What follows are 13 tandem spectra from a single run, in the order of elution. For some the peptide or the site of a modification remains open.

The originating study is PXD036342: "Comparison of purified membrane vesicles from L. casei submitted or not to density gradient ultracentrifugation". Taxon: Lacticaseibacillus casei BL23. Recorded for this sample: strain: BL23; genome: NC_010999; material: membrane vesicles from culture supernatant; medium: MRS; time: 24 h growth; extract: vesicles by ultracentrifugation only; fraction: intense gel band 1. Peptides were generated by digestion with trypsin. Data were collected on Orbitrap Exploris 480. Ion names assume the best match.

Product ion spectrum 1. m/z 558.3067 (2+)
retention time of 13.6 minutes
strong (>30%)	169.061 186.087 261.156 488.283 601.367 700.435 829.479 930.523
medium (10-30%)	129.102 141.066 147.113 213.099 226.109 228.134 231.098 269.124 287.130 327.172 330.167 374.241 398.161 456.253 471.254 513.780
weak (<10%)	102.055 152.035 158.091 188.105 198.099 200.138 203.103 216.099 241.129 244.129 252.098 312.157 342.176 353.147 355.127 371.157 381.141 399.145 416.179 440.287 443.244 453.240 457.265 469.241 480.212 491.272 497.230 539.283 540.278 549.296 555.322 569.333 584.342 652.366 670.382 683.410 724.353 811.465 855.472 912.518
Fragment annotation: 102.06 Imm-E, 129.10 y1-H2O, 147.11 y1, 158.09 a2, 169.06 b2-NH3, 186.09 b2, 188.11 internal-NT-CO, 200.14 internal-IN-CO, 203.10 internal-TE-CO, 216.10 internal-NT, 228.13 internal-IN, 231.10 internal-TE, 244.13 y2-NH3, 261.16 y2, 269.12 b3-H2O, 312.16 internal-TEV-H2O, 330.17 internal-TEV, 342.18 internal-NLN, 374.24 y3, 416.18 b4, 440.29 internal-VINL, 471.25 y4-NH3, 488.28 y4, 513.78 y9-H2O²⁺, 549.30 parent-H2O²⁺, 584.34 y5-NH3, 601.37 y5, 683.41 y6-NH3, 700.44 y6, 811.47 y7-H2O, 829.48 y7, 912.52 y8-H2O, 930.52 y8
ID: ANTEVINLNK 99%
Matched intensity: 75% | Cleavages seen: 8 of 9 | Cleavage: one end was not made by the enzyme | Residues the ladder does not order: A1-N2

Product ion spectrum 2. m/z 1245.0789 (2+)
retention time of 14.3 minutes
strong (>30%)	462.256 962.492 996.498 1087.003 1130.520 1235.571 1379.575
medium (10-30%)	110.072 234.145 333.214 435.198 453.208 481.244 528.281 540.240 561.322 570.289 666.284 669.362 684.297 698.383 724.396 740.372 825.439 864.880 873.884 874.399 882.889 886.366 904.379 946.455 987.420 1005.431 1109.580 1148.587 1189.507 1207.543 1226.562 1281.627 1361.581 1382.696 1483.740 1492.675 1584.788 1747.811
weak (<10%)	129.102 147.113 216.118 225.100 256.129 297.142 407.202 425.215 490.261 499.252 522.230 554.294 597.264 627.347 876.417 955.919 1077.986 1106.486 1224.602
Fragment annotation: 110.07 Imm-H, 129.10 y1-H2O, 147.11 y1, 225.10 internal-SH, 234.15 y2, 333.21 y3, 425.22 a4, 435.20 b4-H2O, 453.21 b4, 462.26 y4, 522.23 b5-H2O, 540.24 b5, 561.32 y5, 597.26 b6, 666.28 b7-H2O, 684.30 b7, 724.40 y6, 825.44 y7, 873.88 b18-H2O²⁺, 882.89 b18²⁺, 886.37 b9-H2O, 904.38 b9, 946.46 y18²⁺, 955.92 b19-NH3²⁺, 987.42 b10-H2O, 996.50 y9, 1005.43 b10, 1077.99 y21-H2O²⁺, 1087.00 y21²⁺, 1106.49 b11, 1109.58 y10, 1130.52 y22²⁺, 1189.51 b12-H2O, 1207.54 b12, 1224.60 y11, 1235.57 parent-H2O²⁺, 1281.63 y12, 1361.58 b14-H2O, 1379.58 b14, 1382.70 y13, 1483.74 y14, 1492.68 b15, 1584.79 y15, 1747.81 y16
ID: EVSHSGSGYTTTGDIGNTYVEVSK at M+1 99%
Matched intensity: 74% | Cleavages seen: 21 of 23 | Residues the ladder does not order: E1-V2, G16-N17

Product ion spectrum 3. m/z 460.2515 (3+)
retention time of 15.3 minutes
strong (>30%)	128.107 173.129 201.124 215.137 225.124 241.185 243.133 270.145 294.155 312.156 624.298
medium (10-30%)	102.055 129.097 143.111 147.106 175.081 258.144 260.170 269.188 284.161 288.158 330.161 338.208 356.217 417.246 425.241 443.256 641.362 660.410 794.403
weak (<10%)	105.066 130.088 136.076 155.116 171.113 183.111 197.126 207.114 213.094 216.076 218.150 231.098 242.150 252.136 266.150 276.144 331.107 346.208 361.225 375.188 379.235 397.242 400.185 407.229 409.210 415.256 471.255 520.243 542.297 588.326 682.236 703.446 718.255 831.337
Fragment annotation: 130.09 y1-NH3, 284.16 b6-NH3²⁺, 409.21 y3, 471.26 b5, 520.24 y4-NH3, 624.30 y5, 641.36 b7, 794.40 y7
ID: VKGDALGLSQDFK at M+1 65%

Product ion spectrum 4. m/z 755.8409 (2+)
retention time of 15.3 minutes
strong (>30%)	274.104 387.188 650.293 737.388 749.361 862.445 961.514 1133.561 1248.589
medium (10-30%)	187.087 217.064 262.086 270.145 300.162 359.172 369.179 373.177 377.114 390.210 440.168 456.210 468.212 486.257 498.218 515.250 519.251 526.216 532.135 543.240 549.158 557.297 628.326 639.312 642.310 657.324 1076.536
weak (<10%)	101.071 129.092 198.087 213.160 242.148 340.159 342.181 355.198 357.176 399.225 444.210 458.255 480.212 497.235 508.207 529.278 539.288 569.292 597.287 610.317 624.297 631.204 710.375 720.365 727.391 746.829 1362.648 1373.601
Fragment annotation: 198.09 b2-CH4SO, 213.16 internal-VL, 262.09 b2, 377.11 b3, 390.21 y3, 519.25 y4, 532.14 b5-NH3, 549.16 b5, 631.20 b6-NH3, 650.29 y5, 746.83 parent-NH3²⁺, 749.36 y6, 862.45 y7, 961.51 y8, 1076.54 y9, 1133.56 y10, 1248.59 y11
ID: M[Oxidation]NDGDVLVMENTR at M+1 99%
Matched intensity: 44% | Cleavages seen: 9 of 12 | Residues the ladder does not order: M1-N2, N11-R13

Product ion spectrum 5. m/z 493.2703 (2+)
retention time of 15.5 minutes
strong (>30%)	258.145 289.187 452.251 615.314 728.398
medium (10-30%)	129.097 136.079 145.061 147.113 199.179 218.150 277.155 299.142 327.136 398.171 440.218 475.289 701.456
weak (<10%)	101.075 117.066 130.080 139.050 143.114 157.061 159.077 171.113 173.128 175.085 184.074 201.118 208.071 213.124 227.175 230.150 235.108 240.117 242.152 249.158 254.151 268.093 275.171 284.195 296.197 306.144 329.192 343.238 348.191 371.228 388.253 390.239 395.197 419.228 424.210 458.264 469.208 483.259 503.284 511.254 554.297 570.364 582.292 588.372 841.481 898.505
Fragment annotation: 117.07 a2, 145.06 b2, 147.11 y1, 171.11 internal-GL, 199.18 internal-LI-CO, 218.15 y2, 227.18 internal-LI, 230.15 a3, 235.11 internal-YA, 249.16 internal-IY-CO, 258.15 b3, 277.16 internal-IY, 284.20 internal-GLI, 289.19 y3, 299.14 internal-YY-CO, 306.14 internal-YAA, 327.14 internal-YY, 371.23 b4, 390.24 internal-LIY, 398.17 internal-YYA, 440.22 internal-IYY, 452.25 y4, 469.21 internal-YYAA, 511.25 internal-IYYA, 615.31 y5, 728.40 y6, 841.48 y7, 898.51 y8
ID: SGLIYYAAK 99%
Matched intensity: 77% | Cleavages seen: 8 of 8 | Cleavage: one end was not made by the enzyme | Residues the ladder does not order: none

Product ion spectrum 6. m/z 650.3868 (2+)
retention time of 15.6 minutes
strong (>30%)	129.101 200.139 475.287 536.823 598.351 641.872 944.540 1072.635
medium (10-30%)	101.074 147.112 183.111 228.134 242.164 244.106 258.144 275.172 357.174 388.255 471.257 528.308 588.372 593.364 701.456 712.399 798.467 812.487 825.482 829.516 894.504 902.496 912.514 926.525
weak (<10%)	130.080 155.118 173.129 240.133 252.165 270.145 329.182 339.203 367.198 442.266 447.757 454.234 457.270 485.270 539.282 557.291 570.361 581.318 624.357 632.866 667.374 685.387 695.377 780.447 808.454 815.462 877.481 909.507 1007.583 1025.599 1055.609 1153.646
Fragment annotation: 129.10 y1-H2O, 147.11 y1, 200.14 a2, 228.13 b2, 258.14 y2-NH3, 275.17 y2, 329.18 internal-SLQ, 339.20 b3-NH3, 357.17 internal-DQL, 388.26 y3, 442.27 internal-QLIS, 447.76 b8-H2O²⁺, 454.23 b4-NH3, 471.26 b4, 475.29 y4, 485.27 internal-LKDQ, 528.31 y9-NH3²⁺, 536.82 y9²⁺, 570.36 y5-H2O, 588.37 y5, 593.36 y10²⁺, 641.87 parent-NH3²⁺, 695.38 b6-NH3, 701.46 y6, 712.40 b6, 808.45 b7-NH3, 812.49 y7-NH3, 825.48 b7, 829.52 y7, 894.50 b8-H2O, 912.51 b8, 926.53 y8-H2O, 944.54 y8, 1007.58 b9-H2O, 1025.60 b9, 1055.61 y9-NH3, 1072.64 y9
ID: NLKDQLISLQK 99%
Matched intensity: 78% | Cleavages seen: 10 of 10 | Cleavage: one end was not made by the enzyme | Residues the ladder does not order: none

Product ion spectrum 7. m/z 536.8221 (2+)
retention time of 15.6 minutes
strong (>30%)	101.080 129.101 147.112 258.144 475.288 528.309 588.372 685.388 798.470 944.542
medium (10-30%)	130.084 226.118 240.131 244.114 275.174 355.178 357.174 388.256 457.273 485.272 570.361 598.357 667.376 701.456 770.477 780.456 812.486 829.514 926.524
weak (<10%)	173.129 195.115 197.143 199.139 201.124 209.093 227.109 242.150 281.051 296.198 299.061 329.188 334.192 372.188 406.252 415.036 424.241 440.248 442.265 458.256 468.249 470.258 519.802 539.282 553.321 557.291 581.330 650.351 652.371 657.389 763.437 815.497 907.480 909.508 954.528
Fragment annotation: 129.10 y1-H2O, 130.08 y1-NH3, 147.11 y1, 173.13 internal-IS-CO, 201.12 internal-IS, 226.12 b2-H2O, 242.15 internal-QL, 258.14 y2-NH3, 275.17 y2, 334.19 b6-H2O²⁺, 357.17 internal-DQL, 372.19 b3, 388.26 y3, 406.25 y7-H2O²⁺, 442.27 internal-QLIS, 457.27 y4-H2O, 458.26 y4-NH3, 468.25 b4-NH3, 470.26 internal-DQLI, 475.29 y4, 485.27 b4, 528.31 parent-NH3²⁺, 570.36 y5-H2O, 581.33 b5-NH3, 588.37 y5, 598.36 b5, 657.39 a6, 667.38 b6-H2O, 685.39 b6, 701.46 y6, 770.48 a7, 780.46 b7-H2O, 798.47 b7, 812.49 y7-NH3, 829.51 y7, 909.51 b8-NH3, 926.52 b8, 944.54 y8
ID: KDQLISLQK 99%
Matched intensity: 79% | Cleavages seen: 8 of 8 | Cleavage: one end was not made by the enzyme | Residues the ladder does not order: none

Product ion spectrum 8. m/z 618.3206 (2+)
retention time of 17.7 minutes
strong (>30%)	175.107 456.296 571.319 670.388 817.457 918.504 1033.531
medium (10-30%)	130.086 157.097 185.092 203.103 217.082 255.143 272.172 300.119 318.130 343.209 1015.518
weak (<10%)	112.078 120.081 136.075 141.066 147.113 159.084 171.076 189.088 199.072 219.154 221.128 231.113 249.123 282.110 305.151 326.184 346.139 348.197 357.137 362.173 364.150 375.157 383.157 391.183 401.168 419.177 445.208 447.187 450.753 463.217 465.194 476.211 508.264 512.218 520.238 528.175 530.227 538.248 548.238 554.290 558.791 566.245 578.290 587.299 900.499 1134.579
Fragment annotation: 120.08 Imm-F, 175.11 a2, 185.09 b2-H2O, 189.09 internal-TD-CO, 199.07 internal-TD-H2O, 203.10 b2, 217.08 internal-TD, 221.13 internal-TF-CO, 231.11 internal-TF-H2O, 249.12 internal-TF, 255.14 y2-NH3, 272.17 y2, 300.12 b3-H2O, 318.13 b3, 326.18 y3-NH3, 343.21 y3, 346.14 internal-DTF-H2O, 362.17 internal-FVD, 364.15 internal-DTF, 391.18 a4, 401.17 b4-H2O, 419.18 b4, 450.75 y8-H2O²⁺, 456.30 y4, 463.22 internal-DTFV, 508.26 y9-H2O²⁺, 538.25 a5, 548.24 b5-H2O, 554.29 y5-NH3, 558.79 y10-H2O²⁺, 566.25 b5, 571.32 y5, 670.39 y6, 817.46 y7, 900.50 y8-H2O, 918.50 y8, 1015.52 y9-H2O, 1033.53 y9, 1134.58 y10
ID: TTDTFVDLAPR 99%
Matched intensity: 88% | Cleavages seen: 9 of 10 | Residues the ladder does not order: P10-R11

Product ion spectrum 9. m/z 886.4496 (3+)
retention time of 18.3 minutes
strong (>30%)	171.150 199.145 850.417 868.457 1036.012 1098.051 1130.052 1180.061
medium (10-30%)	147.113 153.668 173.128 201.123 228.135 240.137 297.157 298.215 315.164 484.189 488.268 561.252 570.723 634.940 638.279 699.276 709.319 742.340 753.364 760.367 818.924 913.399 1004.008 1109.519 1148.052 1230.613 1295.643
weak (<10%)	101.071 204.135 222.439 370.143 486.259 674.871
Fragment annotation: 147.11 y1, 171.15 a2, 173.13 internal-VT-CO, 199.15 b2, 201.12 internal-VT, 204.14 y2, 298.22 b3, 638.28 y6, 709.32 y7, 850.42 y17²⁺, 1004.01 y21-CH4SO²⁺, 1036.01 y21²⁺, 1098.05 y23-CH4SO²⁺, 1109.52 y11, 1130.05 y23²⁺
ID: VVVTGMGTVNPLGHSVAETVATM[Oxidation]DAGK 90%
Matched intensity: 50% | Cleavages seen: 10 of 26 | Residues the ladder does not order: G5-M6, G7-N10, P11-V16, A17-V20, T22-A25

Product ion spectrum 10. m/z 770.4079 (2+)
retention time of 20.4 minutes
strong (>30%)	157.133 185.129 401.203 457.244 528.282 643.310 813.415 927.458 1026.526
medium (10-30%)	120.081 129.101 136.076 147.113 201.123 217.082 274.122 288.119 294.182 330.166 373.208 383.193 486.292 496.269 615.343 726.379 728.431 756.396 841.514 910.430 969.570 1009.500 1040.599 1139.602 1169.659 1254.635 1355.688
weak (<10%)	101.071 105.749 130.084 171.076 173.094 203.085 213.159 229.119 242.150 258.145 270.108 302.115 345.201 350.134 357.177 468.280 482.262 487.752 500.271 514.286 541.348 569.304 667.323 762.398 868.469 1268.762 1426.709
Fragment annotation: 120.08 Imm-F, 129.10 y1-H2O, 130.08 y1-NH3, 136.08 Imm-Y, 147.11 y1, 157.13 a2, 173.09 internal-AT, 185.13 b2, 201.12 internal-DI-CO, 213.16 internal-IV, 217.08 internal-TD, 229.12 internal-DI, 270.11 internal-ATD-H2O, 288.12 internal-ATD, 294.18 y2, 330.17 internal-TDI, 350.13 internal-N[Deamidated]AY, 357.18 internal-GLN[Deamidated]A, 373.21 a4, 383.19 b4-H2O, 401.20 b4, 457.24 y3, 486.29 a5, 514.29 b5, 528.28 y4, 643.31 y5, 756.40 y6, 813.42 y7, 910.43 y8-NH3, 927.46 y8, 1009.50 y9-NH3, 1026.53 y9, 1139.60 y10, 1254.64 y11, 1355.69 y12, 1426.71 y13
ID: IATDIVNGLN[Deamidated]AYFK 99%
Matched intensity: 80% | Cleavages seen: 13 of 13 | Residues the ladder does not order: none

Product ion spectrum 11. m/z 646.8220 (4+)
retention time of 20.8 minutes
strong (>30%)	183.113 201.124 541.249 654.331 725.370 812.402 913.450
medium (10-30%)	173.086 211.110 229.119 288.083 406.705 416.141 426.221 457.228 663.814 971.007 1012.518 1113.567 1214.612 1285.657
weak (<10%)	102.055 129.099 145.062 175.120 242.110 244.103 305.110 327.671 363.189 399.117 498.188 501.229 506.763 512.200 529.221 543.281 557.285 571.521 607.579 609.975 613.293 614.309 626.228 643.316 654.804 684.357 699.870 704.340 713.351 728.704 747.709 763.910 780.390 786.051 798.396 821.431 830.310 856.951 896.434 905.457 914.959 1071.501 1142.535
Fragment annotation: 102.06 a1, 175.12 y1, 201.12 a2, 211.11 b2-H2O, 229.12 b2, 327.67 y5²⁺, 363.19 y6²⁺, 406.71 y7²⁺, 426.22 y3, 457.23 y8²⁺, 498.19 b5-NH3, 506.76 y9²⁺, 541.25 y4, 557.29 y10²⁺, 609.98 y17³⁺, 614.31 y23⁴⁺, 654.33 y5, 699.87 y13²⁺, 725.37 y6, 728.70 y20³⁺, 747.71 y21³⁺, 812.40 y7, 821.43 y15²⁺, 856.95 y16²⁺, 905.46 y17-H2O²⁺, 913.45 y8, 971.01 y18²⁺, 1012.52 y9, 1113.57 y10, 1214.61 y11, 1285.66 y12
ID: EVNGDQIDADKLATTVTSALDNHR at M+1 50%; alternatively EVN[Deamidated]GDQIDADKLATTVTSALDNHR 50%
Either deamidation, or the instrument picked a heavier isotope.

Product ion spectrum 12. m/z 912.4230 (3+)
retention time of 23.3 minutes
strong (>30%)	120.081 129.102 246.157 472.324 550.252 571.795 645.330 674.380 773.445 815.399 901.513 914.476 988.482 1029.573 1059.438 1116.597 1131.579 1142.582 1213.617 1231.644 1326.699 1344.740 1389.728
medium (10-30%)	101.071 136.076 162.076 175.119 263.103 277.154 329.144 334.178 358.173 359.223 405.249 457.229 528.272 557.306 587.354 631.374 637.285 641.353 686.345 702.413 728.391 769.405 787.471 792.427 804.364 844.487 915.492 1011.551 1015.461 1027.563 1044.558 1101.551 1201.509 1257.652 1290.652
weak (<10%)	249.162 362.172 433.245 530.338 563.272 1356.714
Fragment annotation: 101.07 a2, 120.08 Imm-F, 129.10 y1-H2O, 136.08 Imm-Y, 804.36 b8, 988.48 b10, 1059.44 y9, 1101.55 b11, 1201.51 y11
ID: AGYKPGDDIALAFDVAASEMYDAESK at M+1 30%; alternatively AGYKPGDDIALAFDVAASEMYDADTK at M+1 30%
Another sequence also explains some of the peaks.

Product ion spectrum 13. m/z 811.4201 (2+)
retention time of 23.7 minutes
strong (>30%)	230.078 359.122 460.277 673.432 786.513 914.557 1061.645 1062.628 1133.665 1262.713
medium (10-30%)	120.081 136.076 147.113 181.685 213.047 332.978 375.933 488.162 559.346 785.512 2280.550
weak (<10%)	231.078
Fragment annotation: 120.08 Imm-F, 147.11 y1, 213.05 b2-NH3, 230.08 b2, 359.12 b3, 460.28 y4, 488.16 b4, 559.35 y5, 785.51 y7, 786.51 y7+i, 914.56 y8
ID: DNEEAFELLVEAIK at M+2 99%
Matched intensity: 50% | Cleavages seen: 8 of 13 | Residues the ladder does not order: D1-N2, A5-F6, E11-I13